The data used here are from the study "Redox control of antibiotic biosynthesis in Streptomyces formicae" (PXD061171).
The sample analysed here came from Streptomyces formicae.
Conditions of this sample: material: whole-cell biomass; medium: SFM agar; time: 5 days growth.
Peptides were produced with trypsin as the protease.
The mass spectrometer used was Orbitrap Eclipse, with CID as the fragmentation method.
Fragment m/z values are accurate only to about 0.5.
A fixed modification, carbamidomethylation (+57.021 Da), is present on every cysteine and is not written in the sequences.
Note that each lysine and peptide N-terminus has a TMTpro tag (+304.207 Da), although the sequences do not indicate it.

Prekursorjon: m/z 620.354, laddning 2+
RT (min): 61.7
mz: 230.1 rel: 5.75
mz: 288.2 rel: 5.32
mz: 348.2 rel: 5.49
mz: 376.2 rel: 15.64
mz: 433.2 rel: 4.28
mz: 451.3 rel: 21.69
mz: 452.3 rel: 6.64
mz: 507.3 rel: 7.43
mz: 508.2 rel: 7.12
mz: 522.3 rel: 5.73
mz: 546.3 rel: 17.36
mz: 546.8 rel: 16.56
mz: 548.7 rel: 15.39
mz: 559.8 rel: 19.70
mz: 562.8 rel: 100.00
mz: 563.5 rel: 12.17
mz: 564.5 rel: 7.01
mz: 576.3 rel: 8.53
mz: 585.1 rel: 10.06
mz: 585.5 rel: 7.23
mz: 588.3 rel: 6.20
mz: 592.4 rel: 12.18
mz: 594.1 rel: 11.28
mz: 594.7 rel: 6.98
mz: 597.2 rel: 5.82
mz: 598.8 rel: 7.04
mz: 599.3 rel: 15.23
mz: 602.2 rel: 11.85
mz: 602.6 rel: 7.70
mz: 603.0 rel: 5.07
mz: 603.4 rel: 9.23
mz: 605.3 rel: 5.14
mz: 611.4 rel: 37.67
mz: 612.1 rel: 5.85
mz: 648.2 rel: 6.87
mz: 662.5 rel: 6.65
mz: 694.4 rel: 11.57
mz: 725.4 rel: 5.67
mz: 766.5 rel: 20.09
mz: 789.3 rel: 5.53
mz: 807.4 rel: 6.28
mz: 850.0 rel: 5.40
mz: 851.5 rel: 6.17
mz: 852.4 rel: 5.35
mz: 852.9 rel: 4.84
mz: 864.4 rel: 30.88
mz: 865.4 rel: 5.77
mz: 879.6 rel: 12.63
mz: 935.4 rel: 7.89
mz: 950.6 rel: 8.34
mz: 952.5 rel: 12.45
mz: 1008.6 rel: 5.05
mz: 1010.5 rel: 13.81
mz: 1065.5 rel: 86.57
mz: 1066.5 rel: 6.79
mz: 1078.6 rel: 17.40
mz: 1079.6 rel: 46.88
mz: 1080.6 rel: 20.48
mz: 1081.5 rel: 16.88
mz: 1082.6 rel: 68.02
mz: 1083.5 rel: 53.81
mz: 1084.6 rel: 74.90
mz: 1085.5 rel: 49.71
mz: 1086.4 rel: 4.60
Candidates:
1. AGIGYLADR - 99%
Modifications: only the fixed ones; Molecular formula: C49[13C]7H91N13[15N]2O16; Backbone bonds with an ion: 7 of 8; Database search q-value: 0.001; Protein's organism: Streptomyces formicae; Precursor neutral mass: 1238.693 Da; Stretches of unproven order: G4-Y5
Peak identities:
694.4 → y6
807.4 → y7
864.4 → y8
376.2 → b1
433.2 → b2
546.3 → b3
766.5 → b5
879.6 → b6
950.6 → b7
1065.5 → b8
348.2 → a1
851.5 → a6
611.4 → parent-H2O^2
865.4 → y8 13C
1066.5 → b8 13C